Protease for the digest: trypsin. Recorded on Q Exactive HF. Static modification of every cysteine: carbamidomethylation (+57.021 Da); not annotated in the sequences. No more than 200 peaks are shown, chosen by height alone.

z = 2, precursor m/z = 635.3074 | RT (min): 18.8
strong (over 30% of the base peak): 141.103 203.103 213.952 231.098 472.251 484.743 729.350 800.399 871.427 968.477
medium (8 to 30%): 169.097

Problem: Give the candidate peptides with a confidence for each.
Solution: TEAPAAQEPEAR, almost certain

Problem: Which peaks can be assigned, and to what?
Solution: 141.103 int. AP-CO; 169.097 int. AP; 203.103 a_2; 231.098 b_2; 472.251 y_4; 484.743 y_9++; 729.350 y_6; 800.399 y_7; 871.427 y_8; 968.477 y_9

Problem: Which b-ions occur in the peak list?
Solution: b2.

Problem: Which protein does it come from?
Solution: Histidinol dehydrogenase (PWF71_11040, A0AAJ5SHI7, Microbacterium maritypicum), residues 123 to 134; it is shared, with other genes numbering 2.

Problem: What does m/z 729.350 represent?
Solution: At m/z 729.350: y_6, corresponding to the last 6 residues (QEPEAR), charge 1+.

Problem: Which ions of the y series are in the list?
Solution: y4, y6, y7, y8 and y9.